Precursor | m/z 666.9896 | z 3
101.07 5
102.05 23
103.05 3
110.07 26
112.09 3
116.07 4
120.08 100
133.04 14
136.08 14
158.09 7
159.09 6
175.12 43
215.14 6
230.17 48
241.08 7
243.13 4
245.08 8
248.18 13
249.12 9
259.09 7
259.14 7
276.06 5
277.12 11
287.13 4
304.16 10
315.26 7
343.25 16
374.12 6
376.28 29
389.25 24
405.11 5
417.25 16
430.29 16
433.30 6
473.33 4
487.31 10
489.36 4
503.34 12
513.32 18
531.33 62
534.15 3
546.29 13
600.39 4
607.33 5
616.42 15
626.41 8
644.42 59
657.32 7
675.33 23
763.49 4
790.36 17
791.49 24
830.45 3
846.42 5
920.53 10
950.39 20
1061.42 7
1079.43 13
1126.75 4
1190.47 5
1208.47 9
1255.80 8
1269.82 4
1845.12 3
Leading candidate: [+229.1629]-LSTIFEEC[+57.0215]DEELER - 0.99
Formula: C82[13C]4H136N19[15N]O32S
Theoretical neutral mass: 1997.9455 Da
Precursor error: +0.7 ppm
Explained intensity: 79%
Bond coverage: 13 of 13
Organism: Homo sapiens
Order not shown by the fragments: none
Matched peaks: 102.05 = imm E, 112.09 = imm R-NH3, 120.08 = imm F, 133.04 = imm C(cam), 158.09 = y1-NH3, 175.12 = y1, 215.14 = int(TI), 230.17 = cleaved tag, 241.08 = int(EE-H2O), 243.13 = int(EL), 245.08 = int(DE), 249.12 = int(FE-CO), 259.09 = int(EE), 276.06 = int(C[+57.0215]D), 277.12 = int(FE), 287.13 = y2-NH3, 304.16 = y2, 315.26 = a1, 343.25 = b1, 374.12 = int(DEE), 405.11 = int(EC[+57.0215]D), 417.25 = y3, 430.29 = b2, 503.34 = a3, 513.32 = b3-H2O, 531.33 = b3, 534.15 = int(EEC[+57.0215]D), 546.29 = y4, 616.42 = a4, 626.41 = b4-H2O, 644.42 = b4, 657.32 = y5-H2O, 675.33 = y5, 763.49 = a5, 790.36 = y6, 791.49 = b5, 920.53 = b6, 950.39 = y7, 1061.42 = y8-H2O, 1079.43 = y8, 1190.47 = y9-H2O, 1208.47 = y9

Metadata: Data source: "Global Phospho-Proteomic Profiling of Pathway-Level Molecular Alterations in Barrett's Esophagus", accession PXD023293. Sample source (organism): Homo sapiens. Experimental condition: material: esophageal biopsy; multiplexed: Barrett's esophagus, paired adjacent normal and non-Barrett's control biopsies. Protease used: trypsin. Instrument = Q Exactive HF-X. Fragment peaks have been charge-reduced to 1+ wherever their charge could be determined.